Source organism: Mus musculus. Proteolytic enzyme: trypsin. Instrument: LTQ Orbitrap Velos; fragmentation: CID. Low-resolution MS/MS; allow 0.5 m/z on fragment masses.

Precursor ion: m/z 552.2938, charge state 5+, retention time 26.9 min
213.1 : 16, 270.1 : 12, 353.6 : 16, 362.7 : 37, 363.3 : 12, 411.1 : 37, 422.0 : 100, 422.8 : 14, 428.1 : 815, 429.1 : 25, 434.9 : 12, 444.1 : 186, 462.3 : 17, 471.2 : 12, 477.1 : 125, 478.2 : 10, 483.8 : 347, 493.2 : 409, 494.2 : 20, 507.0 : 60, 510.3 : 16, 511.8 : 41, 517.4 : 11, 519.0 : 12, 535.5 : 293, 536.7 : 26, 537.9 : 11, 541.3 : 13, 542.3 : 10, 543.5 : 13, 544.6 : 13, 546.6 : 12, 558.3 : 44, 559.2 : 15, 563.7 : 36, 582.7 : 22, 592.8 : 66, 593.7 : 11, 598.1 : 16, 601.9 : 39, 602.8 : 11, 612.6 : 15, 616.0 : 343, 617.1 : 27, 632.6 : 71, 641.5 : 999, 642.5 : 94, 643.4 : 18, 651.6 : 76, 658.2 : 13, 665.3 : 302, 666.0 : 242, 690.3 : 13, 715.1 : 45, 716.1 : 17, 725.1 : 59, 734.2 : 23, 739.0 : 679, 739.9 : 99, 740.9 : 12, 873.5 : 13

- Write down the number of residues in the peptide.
  The peptide is 20 residues long.

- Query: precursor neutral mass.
  The neutral mass is 2756.433 Da, from (m/z − 1.00728) × 5.

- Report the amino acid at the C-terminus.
  It is arginine (R).

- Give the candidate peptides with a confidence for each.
  [TMT6plex]-QC[Nethylmaleimide]EAHLGHVFPDGPK[TMT6plex]PTGQR (very strong, 99%)

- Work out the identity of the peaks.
  y10-H2O+++ (422.0), y10+++ (428.1), y4-NH3+ or b9+++ (444.1), y11+++ (477.1), b10+++ (493.2), y7++ (507.0), y8++ (535.5), y9++ (592.8), b8++ (616.0), y10++ (641.5), b9++ (665.3), b10++ (739.0)

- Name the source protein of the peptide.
  Methionine-R-sulfoxide reductase B2, mitochondrial (Msrb2, Q78J03), residues 141 to 160.

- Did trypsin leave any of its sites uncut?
  Missed sites: 0.

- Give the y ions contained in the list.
  y7, y8, y9, y10 and y11.

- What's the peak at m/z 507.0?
  The peak at m/z 507.0 is y7++: the last 7 residues (PKPTGQR), charge 2+.